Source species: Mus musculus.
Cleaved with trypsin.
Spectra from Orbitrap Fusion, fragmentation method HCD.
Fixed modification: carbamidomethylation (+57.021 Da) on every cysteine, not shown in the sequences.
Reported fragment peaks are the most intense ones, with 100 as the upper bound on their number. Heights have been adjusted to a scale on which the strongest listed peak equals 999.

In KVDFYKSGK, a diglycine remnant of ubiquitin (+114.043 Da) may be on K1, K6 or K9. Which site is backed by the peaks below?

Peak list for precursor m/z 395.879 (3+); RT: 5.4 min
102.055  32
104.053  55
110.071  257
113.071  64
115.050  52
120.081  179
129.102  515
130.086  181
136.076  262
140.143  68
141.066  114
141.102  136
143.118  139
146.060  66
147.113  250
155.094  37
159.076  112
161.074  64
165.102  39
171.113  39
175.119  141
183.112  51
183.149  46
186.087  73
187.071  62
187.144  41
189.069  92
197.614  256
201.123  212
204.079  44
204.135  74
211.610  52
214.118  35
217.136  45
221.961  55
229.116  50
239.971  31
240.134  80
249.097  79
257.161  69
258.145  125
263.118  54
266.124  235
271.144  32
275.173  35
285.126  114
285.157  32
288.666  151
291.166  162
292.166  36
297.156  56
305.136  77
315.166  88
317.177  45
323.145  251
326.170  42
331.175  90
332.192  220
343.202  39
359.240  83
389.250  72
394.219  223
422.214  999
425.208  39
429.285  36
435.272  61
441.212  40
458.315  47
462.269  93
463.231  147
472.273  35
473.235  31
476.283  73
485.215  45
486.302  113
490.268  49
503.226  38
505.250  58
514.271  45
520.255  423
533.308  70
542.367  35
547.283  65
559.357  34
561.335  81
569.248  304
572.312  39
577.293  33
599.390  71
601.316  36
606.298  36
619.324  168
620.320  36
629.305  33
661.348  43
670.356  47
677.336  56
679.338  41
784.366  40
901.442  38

y1 at 147.113, y2 at 204.135 and y3 at 291.166 can be matched with the modification on K6, but not with it on K9. The ions y6^2+ at 422.214, b4 at 490.268 and y4 at 533.308 fit K6 and not K1. The residue carrying it is K6: KVDFYK[+114.0429]SGK.

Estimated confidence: 0.98
Labelled peaks:
| m/z | ion |
|---|---|
| 120.08 | F immonium |
| 129.10 | y1-18 |
| 130.09 | y1-17 |
| 136.08 | Y immonium |
| 147.11 | y1 |
| 204.14 | y2 |
| 291.17 | y3 |
| 326.17 | b3-17 |
| 343.20 | b3 |
| 422.21 | y6^2+ |
| 462.27 | a4 |
| 473.24 | b4-17 |
| 490.27 | b4 |
| 520.26 | b8^2+ |
| 533.31 | y4 |
| 679.34 | y5-17 |